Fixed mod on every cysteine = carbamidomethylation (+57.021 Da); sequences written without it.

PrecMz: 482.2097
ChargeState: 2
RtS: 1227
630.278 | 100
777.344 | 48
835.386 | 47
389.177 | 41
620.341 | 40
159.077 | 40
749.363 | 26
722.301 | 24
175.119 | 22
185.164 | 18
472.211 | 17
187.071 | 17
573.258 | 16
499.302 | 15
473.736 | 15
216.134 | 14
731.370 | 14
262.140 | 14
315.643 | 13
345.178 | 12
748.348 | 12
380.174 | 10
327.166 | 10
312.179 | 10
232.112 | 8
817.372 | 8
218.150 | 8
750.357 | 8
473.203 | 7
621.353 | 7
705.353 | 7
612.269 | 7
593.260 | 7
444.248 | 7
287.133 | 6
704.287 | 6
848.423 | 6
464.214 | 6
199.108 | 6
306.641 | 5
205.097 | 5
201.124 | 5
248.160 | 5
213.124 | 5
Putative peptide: DAFGTCHR
Probability: 99%
Alternatives: none
Mods: only the fixed ones; Molecular formula: C39H58N14O13S; Calculated mass: 962.4028 Da; Precursor mass error: +2.1 ppm; Matched intensity: 50%; Bonds covered: 6 of 7; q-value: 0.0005; Protein match: Phosphoglycerate kinase (pgk, O66519); Taxon: Aquifex aeolicus; Neutral mass: 962.405 Da; Cleavage: one end was not made by the enzyme; Residues whose order the peaks leave open: D1-A2
Annotated peaks:
  159.08 a2
  175.12 y1
  187.07 b2
  205.10 FG internal
  287.13 y4^2
  306.64 y5-18^2
  312.18 y2
  315.64 y5^2
  380.17 y6-18^2
  389.18 y6^2
  472.21 y3
  473.20 prec-18^2
  573.26 y4
  612.27 y5-18
  630.28 y5
  777.34 y6

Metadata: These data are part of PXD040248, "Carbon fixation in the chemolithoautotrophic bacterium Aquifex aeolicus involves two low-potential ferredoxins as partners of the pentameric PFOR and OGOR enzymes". Derived from Aquifex aeolicus. Experimental condition: strain: VF5; material: cells; medium: SME mineral medium with thiosulfate under H2/CO2; time: late exponential phase; extract: total protein extract (5% SDS), S-Trap digestion. Digestion: trypsin. Mass spectrometer Q Exactive, fragmentation HCD.